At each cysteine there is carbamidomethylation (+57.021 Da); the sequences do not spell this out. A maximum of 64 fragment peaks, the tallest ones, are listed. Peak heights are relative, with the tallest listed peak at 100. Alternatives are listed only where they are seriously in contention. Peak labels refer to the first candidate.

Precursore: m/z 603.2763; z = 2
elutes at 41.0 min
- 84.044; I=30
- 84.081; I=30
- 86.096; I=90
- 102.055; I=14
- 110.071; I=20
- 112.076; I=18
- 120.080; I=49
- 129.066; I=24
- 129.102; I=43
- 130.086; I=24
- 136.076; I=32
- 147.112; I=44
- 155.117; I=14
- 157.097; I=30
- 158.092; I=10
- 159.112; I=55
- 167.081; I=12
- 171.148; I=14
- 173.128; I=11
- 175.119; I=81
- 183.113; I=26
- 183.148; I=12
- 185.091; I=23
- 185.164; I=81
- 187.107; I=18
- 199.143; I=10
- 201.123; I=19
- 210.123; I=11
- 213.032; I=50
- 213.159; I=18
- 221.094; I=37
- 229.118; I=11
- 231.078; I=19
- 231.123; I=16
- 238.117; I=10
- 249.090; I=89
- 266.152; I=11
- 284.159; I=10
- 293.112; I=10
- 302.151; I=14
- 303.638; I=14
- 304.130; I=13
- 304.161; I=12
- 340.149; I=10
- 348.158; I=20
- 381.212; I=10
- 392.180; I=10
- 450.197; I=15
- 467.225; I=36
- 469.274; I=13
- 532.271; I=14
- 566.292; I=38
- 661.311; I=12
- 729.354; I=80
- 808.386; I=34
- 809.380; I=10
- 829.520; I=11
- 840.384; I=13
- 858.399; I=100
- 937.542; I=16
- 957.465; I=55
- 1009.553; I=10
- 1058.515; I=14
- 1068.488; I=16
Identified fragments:
- y1 +R, 175.12
- y2 +E, 304.16
- y3 +Y, 467.23
- y4 +V, 566.29
- y5 +Y, 729.35
- y6 +E, 858.40
- y7 +V, 957.47
- y8 +T, 1058.52
- b2 +M[+15.9949]T, 249.09
- b3 +V, 348.16
- y1-17, 158.09
- y3-17, 450.20
- y6-18, 840.38
- b2-64, 185.09
- b2-18, 231.08
- b3-64, 284.16
- a2, 221.09
- int(VEY), 392.18
- immonium E-18, 84.04
- immonium E, 102.06
- immonium Y, 136.08
Candidates:
  M[+15.9949]TVEYVYER, very high, 99%
Molecular formula: C53H80N12O18S
Error: -4.5 ppm
Cleavages seen: 8 of 8
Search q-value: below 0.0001
Source protein: NF-kappa-B-repressing factor (NKRF, O15226)
Measured neutral mass: 1204.538 Da

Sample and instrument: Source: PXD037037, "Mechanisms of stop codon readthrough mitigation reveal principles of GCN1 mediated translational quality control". The study's record names Caenorhabditis elegans and Homo sapiens. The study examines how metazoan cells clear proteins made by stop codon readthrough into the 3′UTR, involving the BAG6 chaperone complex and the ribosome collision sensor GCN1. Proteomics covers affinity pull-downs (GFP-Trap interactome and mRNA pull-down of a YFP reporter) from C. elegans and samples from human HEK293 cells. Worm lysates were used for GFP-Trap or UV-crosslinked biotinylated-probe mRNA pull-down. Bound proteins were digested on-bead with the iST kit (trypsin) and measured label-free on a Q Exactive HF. Enzyme: trypsin. Precursors were fragmented using HCD; instrument: Q Exactive HF.